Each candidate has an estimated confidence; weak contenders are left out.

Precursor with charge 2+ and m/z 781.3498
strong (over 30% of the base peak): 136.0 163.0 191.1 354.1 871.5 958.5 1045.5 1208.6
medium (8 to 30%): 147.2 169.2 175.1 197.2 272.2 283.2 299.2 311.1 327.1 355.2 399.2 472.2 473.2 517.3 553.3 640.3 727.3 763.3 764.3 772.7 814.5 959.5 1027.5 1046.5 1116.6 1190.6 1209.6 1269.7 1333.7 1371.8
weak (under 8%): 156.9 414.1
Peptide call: (carb)-FYYSSGSSSPTHAK
Assignment confidence: probable, 85%
Alternatives: none of these (unlikely, 15%)
Chemical formula: C69H96N18O24
Calculated mass: 1560.6845 Da
Explained intensity: 74%
Bond coverage: 11 of 13
Organism: Mus musculus
Order not fixed by the main ion series: P10-T11, H12-A13
Peak identities: 136.0 is immonium Y, 147.2 is y1+, 163.0 is a1+, 191.1 is b1+, 354.1 is b2+, 355.2 is y3+, 517.3 is b3+, 553.3 is y5+, 640.3 is y6+, 727.3 is y7+, 814.5 is y8+, 871.5 is y9+, 958.5 is y10+, 959.5 is y10+ isotope, 1027.5 is y11-H2O+, 1045.5 is y11+, 1046.5 is y11+ isotope, 1190.6 is y12-H2O+, 1208.6 is y12+, 1209.6 is y12+ isotope, 1371.8 is y13+

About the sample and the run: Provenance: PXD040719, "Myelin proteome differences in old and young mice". Sampled organism(s): Mus musculus. Sample conditions: strain: C57BL/6J; material: sciatic nerve myelin fraction (pooled nerves); extract: myelin isolated by sucrose gradient ultracentrifugation. The proteins were cleaved with trypsin. The fragmentation method was HCD, and the measurements were made on Orbitrap Fusion Lumos. Fragment masses are of low resolution, good to about 0.5 m/z.